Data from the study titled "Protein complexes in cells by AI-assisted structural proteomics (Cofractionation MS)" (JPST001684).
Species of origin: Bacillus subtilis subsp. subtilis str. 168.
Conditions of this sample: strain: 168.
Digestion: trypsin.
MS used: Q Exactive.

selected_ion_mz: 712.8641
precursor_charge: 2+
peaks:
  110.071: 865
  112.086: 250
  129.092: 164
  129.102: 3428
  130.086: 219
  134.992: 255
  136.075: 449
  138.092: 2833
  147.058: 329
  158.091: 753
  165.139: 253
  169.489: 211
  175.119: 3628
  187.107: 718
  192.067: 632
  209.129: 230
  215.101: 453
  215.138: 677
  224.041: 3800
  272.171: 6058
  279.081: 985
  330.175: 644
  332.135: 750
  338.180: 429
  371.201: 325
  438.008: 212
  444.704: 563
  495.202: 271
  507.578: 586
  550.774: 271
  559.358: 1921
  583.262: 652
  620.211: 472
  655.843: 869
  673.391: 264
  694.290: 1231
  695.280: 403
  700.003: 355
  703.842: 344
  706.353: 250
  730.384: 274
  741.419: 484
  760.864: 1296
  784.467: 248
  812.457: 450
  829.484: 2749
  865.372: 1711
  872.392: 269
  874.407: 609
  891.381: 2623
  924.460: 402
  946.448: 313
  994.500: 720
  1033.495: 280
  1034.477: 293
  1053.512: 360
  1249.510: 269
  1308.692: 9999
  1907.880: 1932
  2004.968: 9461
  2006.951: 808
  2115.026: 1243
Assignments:
ion	m/z
imm(R-NH3)	112.09
imm(Y)	136.08
y1-NH3	158.09
y1	175.12
a2	187.11
b2	215.10
y3-NH3	330.18
b3	371.20
y5	559.36
precursor-NH3(2+)	703.84
b7	865.37
y9	1053.51
y11	1308.69
Proposed peptide: DVRESYDIVTAR selected as M+1
Match probability: 45%
Close rivals: other (prob. 55%)
Measured neutral mass: 1423.714 Da (M+1 peak)